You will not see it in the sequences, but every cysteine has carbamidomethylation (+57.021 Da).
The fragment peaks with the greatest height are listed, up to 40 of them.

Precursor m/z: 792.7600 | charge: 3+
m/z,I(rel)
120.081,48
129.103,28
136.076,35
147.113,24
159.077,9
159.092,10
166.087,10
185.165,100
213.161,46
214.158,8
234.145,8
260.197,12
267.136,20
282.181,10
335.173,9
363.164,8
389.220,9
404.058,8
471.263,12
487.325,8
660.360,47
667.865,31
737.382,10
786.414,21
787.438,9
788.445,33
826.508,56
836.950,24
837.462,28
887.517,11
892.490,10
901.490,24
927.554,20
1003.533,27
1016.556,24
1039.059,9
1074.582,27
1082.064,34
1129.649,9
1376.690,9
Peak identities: 120.081 -> immonium F, 129.103 -> y1-H2O, 147.113 -> y1, 159.077 -> internal SA, 185.165 -> a2, 213.161 -> b2, 234.145 -> y2, 282.181 -> b3-H2O, 363.164 -> internal SAGF, 660.360 -> y6, 786.414 -> prec-H2O 3+, 788.445 -> y7, 836.950 -> y15 2+, 887.517 -> y8, 1016.556 -> y9, 1082.064 -> y20 2+, 1129.649 -> y10
Hits:
1. LVSAGFQTAEELLEVKPSELSK with an M+1 precursor (confidence 0.75)
2. LVSAGFQ[Deamidated]TAEELLEVKPSELSK (confidence 0.15)
Deamidation and a 13C precursor both add about 1 Da.
Neutral mass: 2375.258 Da (M+1 peak)

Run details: organism=Homo sapiens. Digestion was done with trypsin. MS2 fragmentation method: HCD.